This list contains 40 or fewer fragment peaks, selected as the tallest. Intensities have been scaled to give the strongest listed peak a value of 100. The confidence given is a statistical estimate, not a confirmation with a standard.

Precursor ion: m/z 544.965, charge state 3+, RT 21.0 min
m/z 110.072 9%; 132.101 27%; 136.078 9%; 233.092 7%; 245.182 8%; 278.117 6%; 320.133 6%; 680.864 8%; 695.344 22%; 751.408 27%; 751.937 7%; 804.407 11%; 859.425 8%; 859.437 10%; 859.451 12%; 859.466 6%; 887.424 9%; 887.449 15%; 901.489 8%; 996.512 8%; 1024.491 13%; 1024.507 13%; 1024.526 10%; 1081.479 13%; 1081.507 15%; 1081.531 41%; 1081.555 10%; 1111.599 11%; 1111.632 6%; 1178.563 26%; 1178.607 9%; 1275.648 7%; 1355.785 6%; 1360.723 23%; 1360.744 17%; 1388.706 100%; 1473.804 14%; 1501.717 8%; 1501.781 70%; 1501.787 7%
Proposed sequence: YNPDRAGIHGPPLII
ID confidence: near certain, 99%
Mods: none | Calculated mass: 1631.8784 Da | Matched intensity: 44% | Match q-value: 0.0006 | Organism: Homo sapiens | Measured neutral mass: 1631.873 Da
What each peak is:
- 110.072: immonium H
- 132.101: y1
- 136.078: immonium Y
- 245.182: y2
- 278.117: b2
- 751.408: b14^2+
- 859.437: a8
- 887.449: b8
- 1024.491: b9
- 1081.507: b10
- 1178.563: b11
- 1275.648: b12
- 1355.785: y13
- 1388.706: b13
- 1501.787: b14

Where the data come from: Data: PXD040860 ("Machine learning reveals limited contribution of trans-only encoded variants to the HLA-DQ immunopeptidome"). Sample species: Homo sapiens. Recorded for this sample: run type: fraction series; strain: IHW09090; material: HLA-homozygous B lymphoblastoid cells; medium: RPMI with 15% fetal bovine serum and sodium pyruvate; extract: HLA-DQ-bound peptides (SPVL3 antibody affinity eluate); fraction: RP-HPLC fraction 23. No digest: the peptides were measured without adding a protease. The data come from TripleTOF 5600.